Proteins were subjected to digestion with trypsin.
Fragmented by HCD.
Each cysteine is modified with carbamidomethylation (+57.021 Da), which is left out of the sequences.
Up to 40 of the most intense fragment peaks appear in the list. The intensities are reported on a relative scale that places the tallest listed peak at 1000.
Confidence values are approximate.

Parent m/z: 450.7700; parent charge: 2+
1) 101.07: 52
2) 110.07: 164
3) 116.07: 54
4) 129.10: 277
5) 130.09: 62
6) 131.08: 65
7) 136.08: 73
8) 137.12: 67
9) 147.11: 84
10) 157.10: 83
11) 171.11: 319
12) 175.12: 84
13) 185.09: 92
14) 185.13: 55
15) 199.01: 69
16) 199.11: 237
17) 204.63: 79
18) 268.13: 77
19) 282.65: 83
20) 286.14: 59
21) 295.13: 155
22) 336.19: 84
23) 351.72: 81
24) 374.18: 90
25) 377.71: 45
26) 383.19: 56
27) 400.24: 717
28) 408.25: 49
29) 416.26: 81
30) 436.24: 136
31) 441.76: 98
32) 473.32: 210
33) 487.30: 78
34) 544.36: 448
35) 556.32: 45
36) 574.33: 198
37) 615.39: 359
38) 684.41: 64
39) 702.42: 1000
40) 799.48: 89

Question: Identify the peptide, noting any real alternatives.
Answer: TPSAAAVRK
Match probability: 90%

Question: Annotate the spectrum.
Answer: 129.10 y1-H2O, 130.09 y1-NH3, 147.11 y1, 157.10 int. PS-CO, 171.11 a2, 185.09 int. PS, 199.11 b2, 268.13 b3-H2O, 286.14 b3, 351.72 y7 2+, 377.71 b8 2+, 400.24 y8 2+, 441.76 prec-H2O 2+, 473.32 y4, 544.36 y5, 615.39 y6, 684.41 y7-H2O, 702.42 y7, 799.48 y8

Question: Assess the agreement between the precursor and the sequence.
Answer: The m/z calculates to 450.7667, so the error is +7.3 ppm.

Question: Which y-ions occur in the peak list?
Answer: y1, y4, y5, y6, y7 and y8.

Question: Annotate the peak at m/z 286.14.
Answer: The m/z 286.14 peak is b3, meaning the first 3 residues (TPS), charge 1+.

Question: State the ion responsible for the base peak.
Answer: The peak at m/z 702.42 is assigned to y7, which represents the last 7 residues (SAAAVRK), charge 1+.